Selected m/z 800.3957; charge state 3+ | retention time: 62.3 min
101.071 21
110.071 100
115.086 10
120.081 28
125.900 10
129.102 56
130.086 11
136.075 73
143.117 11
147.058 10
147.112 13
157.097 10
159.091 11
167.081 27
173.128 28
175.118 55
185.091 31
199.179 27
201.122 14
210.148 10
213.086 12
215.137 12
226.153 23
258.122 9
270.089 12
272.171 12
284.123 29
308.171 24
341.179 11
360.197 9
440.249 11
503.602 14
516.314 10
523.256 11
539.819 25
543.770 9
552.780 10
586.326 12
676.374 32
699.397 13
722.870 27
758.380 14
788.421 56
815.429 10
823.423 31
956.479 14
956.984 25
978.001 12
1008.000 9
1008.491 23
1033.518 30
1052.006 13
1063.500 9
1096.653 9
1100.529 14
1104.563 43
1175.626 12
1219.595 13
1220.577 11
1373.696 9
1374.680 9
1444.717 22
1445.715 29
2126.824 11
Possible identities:
1. LSPSCPDALAPKDPC[Propionamide]TANPFRK, 0.35
Measured neutral mass: 2398.165 Da
Peak labels:
101.071 21 unassigned
110.071 100 unassigned
115.086 10 unassigned
120.081 28 immonium F
125.900 10 unassigned
129.102 56 y1-H2O
130.086 11 y1-NH3
136.075 73 unassigned
143.117 11 unassigned
147.058 10 unassigned
147.112 13 y1
157.097 10 unassigned
159.091 11 unassigned
167.081 27 unassigned
173.128 28 a2
175.118 55 unassigned
185.091 31 unassigned
199.179 27 unassigned
201.122 14 b2
210.148 10 unassigned
213.086 12 unassigned
215.137 12 unassigned
226.153 23 unassigned
258.122 9 unassigned
270.089 12 unassigned
272.171 12 unassigned
284.123 29 int. PDA
308.171 24 unassigned
341.179 11 int. PKD
360.197 9 unassigned
440.249 11 unassigned
503.602 14 unassigned
516.314 10 unassigned
523.256 11 unassigned
539.819 25 unassigned
543.770 9 y9-H2O++
552.780 10 y9++
586.326 12 unassigned
676.374 32 unassigned
699.397 13 unassigned
722.870 27 y12++
758.380 14 y13++
788.421 56 unassigned
815.429 10 unassigned
823.423 31 unassigned
956.479 14 y17++
956.984 25 y17++ iso1
978.001 12 unassigned
1008.000 9 y18++
1008.491 23 unassigned
1033.518 30 unassigned
1052.006 13 unassigned
1063.500 9 unassigned
1096.653 9 unassigned
1100.529 14 unassigned
1104.563 43 y9
1175.626 12 unassigned
1219.595 13 y10
1220.577 11 unassigned
1373.696 9 unassigned
1374.680 9 b14-H2O
1444.717 22 y12
1445.715 29 y12 iso1
2126.824 11 unassigned

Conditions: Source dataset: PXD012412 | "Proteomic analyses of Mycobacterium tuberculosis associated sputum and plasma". The study's record names Mycobacterium tuberculosis and Homo sapiens. Experimental condition: extract: FASP tryptic digest. Enzyme: trypsin. Mass spectrometer Q Exactive, fragmentation HCD.